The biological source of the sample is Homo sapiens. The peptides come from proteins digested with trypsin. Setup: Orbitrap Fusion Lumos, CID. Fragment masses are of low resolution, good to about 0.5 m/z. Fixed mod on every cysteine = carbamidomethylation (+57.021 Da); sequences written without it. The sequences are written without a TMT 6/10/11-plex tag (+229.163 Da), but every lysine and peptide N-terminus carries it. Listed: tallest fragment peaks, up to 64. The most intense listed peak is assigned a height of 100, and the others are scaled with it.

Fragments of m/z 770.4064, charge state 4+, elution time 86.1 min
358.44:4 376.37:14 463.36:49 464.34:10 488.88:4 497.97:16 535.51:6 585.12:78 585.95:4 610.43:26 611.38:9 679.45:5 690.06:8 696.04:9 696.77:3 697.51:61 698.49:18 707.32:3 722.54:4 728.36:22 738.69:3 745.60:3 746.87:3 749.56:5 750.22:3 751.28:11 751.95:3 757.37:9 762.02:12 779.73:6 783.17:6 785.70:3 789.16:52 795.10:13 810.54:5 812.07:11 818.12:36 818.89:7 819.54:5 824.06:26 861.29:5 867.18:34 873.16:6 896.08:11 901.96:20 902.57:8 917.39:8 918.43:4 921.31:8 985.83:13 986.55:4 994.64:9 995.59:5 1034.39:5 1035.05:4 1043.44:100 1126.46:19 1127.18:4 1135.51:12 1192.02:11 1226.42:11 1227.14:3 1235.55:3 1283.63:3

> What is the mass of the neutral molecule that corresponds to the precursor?
First m/z − 1.00728, then × 4: 3077.596 Da.

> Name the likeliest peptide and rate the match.
1. QKPQEVPQENGM[+15.9949]EDPSISFSK - 99%

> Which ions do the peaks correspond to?
y1 (376.37) | y2 (463.36) | y2 isotope (464.34) | y7^2 (497.97) | b5^2 (535.51) | b6^2 (585.12) | y3 (610.43) | y3 isotope (611.38) | y4-H2O (679.45) | b9^2 (762.02) | y5 (810.54) | b12^2 (921.31) | b13^2 (985.83) | y7 (994.64) | y7 isotope (995.59) | b14^2 (1043.44) | b16^2 (1135.51) | b17^2 (1192.02)

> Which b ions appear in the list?
b5, b6, b9, b12, b13, b14, b16 and b17.

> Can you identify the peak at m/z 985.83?
Peak m/z 985.83 -> b13^2: the first 13 residues (QKPQEVPQENGME), charge 2+.